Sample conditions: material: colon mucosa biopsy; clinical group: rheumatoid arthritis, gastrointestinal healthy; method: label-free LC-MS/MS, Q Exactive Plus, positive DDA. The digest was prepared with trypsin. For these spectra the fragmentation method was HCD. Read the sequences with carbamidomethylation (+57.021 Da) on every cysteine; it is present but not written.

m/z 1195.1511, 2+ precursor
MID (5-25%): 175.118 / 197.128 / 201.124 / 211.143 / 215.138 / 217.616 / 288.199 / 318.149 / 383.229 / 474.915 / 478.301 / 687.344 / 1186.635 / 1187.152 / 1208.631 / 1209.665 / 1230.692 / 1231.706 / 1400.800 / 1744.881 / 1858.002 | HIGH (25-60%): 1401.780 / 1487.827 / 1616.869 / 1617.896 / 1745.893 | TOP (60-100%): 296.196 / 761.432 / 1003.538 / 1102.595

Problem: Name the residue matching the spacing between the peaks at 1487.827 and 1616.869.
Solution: It works out to 129.042, which fits glutamate (E) (residue mass 129.043).

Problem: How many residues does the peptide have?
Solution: It has 22 residues.

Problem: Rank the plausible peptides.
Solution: LTVMSLQESGLKVNQPASFAIR (confidence 99%)

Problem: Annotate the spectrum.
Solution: 175.118 -> y1 | 197.128 -> b2-H2O | 201.124 -> TV internal | 215.138 -> b2 | 288.199 -> y2 | 296.196 -> b3-H2O | 318.149 -> VMS internal | 761.432 -> y7 | 1102.595 -> y10 | 1186.635 -> precursor-NH3²⁺ | 1230.692 -> y11 | 1231.706 -> y11 isotope | 1400.800 -> y13 | 1487.827 -> y14 | 1616.869 -> y15 | 1858.002 -> y17

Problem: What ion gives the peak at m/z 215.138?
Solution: What appears at m/z 215.138 is b2, namely the first 2 residues (LT), charge 1+.

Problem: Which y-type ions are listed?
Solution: y1, y2, y7, y10, y11, y13, y14, y15 and y17.

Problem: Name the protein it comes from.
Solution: Filamin-B (FLNB, O75369), residues 2290 to 2311.

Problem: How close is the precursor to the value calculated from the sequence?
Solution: The calculated m/z is 1195.1490, so the error is +1.7 ppm.